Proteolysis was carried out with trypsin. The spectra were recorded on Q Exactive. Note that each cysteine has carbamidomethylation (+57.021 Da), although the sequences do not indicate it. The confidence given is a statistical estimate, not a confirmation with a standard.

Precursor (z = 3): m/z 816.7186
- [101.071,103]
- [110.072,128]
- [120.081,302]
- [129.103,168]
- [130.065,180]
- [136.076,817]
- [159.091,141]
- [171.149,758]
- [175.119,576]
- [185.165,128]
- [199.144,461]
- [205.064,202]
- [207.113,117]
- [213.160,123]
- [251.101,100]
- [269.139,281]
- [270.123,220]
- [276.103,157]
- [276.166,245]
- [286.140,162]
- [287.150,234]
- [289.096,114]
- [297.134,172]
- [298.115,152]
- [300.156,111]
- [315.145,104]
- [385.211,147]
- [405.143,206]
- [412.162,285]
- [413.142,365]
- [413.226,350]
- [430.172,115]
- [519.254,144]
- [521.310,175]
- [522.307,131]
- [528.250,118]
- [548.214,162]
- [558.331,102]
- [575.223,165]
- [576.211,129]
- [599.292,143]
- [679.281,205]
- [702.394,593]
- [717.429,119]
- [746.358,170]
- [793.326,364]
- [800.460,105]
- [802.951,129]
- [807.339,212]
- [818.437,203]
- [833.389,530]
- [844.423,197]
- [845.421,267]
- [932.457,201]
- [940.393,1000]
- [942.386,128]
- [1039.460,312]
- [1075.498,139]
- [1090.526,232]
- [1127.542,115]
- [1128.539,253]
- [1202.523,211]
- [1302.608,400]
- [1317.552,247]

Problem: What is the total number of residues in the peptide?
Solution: Number of residues: 23.

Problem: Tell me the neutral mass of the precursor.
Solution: By the relation M = (m/z − 1.00728) × 3, M is 2447.134 Da.

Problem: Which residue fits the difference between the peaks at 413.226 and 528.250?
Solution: The distance between the peaks is 115.024, which fits the residue mass of aspartate (D), 115.027.

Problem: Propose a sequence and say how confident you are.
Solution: {"VVADLSFGNDQPDGTVSFADTHR": 0.99}

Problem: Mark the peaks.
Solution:
y1	175.119
y3	413.226
y4	528.250
y5	599.292
y6	746.358
y7	833.389
y8	932.457
y10	1090.526
y12	1302.608
b2	199.144
b4	385.211
b11-18	1128.539
a2	171.149
int(VAD)	286.140
int(ADL)	300.156
immonium Q	101.071
immonium H	110.072
immonium F	120.081